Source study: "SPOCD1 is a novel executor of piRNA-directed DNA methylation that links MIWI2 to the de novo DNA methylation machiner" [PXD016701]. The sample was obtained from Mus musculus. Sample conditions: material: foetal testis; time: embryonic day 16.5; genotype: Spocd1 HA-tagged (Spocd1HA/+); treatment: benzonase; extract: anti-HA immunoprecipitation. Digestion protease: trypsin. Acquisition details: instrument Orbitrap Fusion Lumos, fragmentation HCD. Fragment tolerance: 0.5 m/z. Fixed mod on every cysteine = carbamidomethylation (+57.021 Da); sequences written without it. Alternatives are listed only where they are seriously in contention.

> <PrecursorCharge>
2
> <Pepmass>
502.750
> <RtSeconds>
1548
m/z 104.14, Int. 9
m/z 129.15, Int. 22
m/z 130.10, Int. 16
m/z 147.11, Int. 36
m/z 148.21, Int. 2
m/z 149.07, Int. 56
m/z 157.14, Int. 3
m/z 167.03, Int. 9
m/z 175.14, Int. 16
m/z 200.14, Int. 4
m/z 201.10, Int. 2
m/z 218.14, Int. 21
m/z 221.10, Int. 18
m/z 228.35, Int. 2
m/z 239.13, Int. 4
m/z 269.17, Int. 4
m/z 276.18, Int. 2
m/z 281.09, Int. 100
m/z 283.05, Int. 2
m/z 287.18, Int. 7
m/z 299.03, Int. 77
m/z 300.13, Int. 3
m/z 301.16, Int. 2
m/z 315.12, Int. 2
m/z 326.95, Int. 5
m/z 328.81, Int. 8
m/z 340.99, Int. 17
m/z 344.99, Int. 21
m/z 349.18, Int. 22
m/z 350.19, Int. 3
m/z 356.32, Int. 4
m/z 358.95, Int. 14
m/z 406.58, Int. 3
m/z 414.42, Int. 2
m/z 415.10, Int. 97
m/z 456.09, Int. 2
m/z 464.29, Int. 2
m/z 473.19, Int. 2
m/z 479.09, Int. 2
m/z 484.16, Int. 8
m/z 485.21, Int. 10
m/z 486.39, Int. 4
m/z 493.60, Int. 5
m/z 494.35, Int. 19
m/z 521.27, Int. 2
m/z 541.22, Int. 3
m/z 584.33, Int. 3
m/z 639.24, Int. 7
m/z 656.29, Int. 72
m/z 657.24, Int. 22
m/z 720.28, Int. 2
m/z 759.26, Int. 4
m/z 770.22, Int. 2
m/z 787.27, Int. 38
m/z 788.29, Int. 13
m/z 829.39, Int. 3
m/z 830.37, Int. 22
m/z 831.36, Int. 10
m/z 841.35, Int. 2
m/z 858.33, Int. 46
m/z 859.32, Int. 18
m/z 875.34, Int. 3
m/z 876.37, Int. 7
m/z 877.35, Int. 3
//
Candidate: RQAQGDMAK (confidence 0.99)
Molecular formula: C39H69N15O14S
Backbone bonds with an ion: 7 of 8
Protein: Cholesterol side-chain cleavage enzyme, mitochondrial (Cyp11a1, Q9QZ82)
Organism: Mus musculus
Observed mass: 1003.485 Da
Stretches of unproven order: R1-Q2
Assignments:
- b6, 656.29
- b8, 858.33
- b7, 787.27
- y1, 147.11
- b6 iso1, 657.24
- a1, 129.15
- y3, 349.18
- y8-H2O or a8, 830.37
- y2, 218.14
- b8 iso1, 859.32
- b7 iso1, 788.29
- Imm-M, 104.14
- b4, 484.16
- b6-NH3, 639.24
- y2-H2O, 200.14
- b3, 356.32
- y3 iso1, 350.19
- b5, 541.22
- y7, 720.28
- y5, 521.27
- b7-NH3, 770.22
- b8-NH3, 841.35
- y4, 464.29